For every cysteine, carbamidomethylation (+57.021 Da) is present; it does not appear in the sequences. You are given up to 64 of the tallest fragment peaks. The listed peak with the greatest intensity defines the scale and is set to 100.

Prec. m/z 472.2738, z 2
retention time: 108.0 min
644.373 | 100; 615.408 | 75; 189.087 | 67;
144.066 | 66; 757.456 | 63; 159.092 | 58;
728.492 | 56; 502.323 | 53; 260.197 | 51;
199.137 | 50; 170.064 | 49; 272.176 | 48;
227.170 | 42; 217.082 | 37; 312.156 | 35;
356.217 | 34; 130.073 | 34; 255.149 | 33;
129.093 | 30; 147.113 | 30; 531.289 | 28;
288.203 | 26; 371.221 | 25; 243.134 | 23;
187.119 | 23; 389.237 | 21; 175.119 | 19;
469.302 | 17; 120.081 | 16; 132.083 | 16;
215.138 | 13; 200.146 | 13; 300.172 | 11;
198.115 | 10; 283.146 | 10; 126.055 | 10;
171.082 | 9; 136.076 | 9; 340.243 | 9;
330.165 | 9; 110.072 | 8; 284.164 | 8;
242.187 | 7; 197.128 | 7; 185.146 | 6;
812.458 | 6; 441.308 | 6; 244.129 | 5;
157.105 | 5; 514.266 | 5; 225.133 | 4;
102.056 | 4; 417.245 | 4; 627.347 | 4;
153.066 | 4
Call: WLLNEIR (0.99)
Modified residues: none
Molecular formula: C44H70N12O11
Mass error: +4.6 ppm
Bonds covered: 6 of 6
Observed mass: 942.533 Da
Specificity: one end was not made by the enzyme
Residues whose order the peaks leave open: none
What each peak is:
644.373 | 100 y5; 615.408 | 75 ?; 189.087 | 67 ?;
144.066 | 66 ?; 757.456 | 63 y6; 159.092 | 58 immonium W;
728.492 | 56 ?; 502.323 | 53 ?; 260.197 | 51 ?;
199.137 | 50 ?; 170.064 | 49 ?; 272.176 | 48 a2;
227.170 | 42 ?; 217.082 | 37 ?; 312.156 | 35 ?;
356.217 | 34 ?; 130.073 | 34 ?; 255.149 | 33 ?;
129.093 | 30 ?; 147.113 | 30 ?; 531.289 | 28 y4;
288.203 | 26 y2; 371.221 | 25 ?; 243.134 | 23 ?;
187.119 | 23 ?; 389.237 | 21 ?; 175.119 | 19 y1;
469.302 | 17 ?; 120.081 | 16 ?; 132.083 | 16 ?;
215.138 | 13 ?; 200.146 | 13 ?; 300.172 | 11 b2;
198.115 | 10 ?; 283.146 | 10 ?; 126.055 | 10 ?;
171.082 | 9 ?; 136.076 | 9 ?; 340.243 | 9 ?;
330.165 | 9 ?; 110.072 | 8 ?; 284.164 | 8 ?;
242.187 | 7 ?; 197.128 | 7 ?; 185.146 | 6 ?;
812.458 | 6 ?; 441.308 | 6 ?; 244.129 | 5 ?;
157.105 | 5 ?; 514.266 | 5 y4-NH3; 225.133 | 4 ?;
102.056 | 4 immonium E; 417.245 | 4 y3; 627.347 | 4 y5-NH3;
153.066 | 4 ?

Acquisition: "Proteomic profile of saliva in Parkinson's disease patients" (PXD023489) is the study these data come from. Sample organism: Homo sapiens. Sample details: material: saliva. Proteolysis: trypsin. Data were collected on Q Exactive.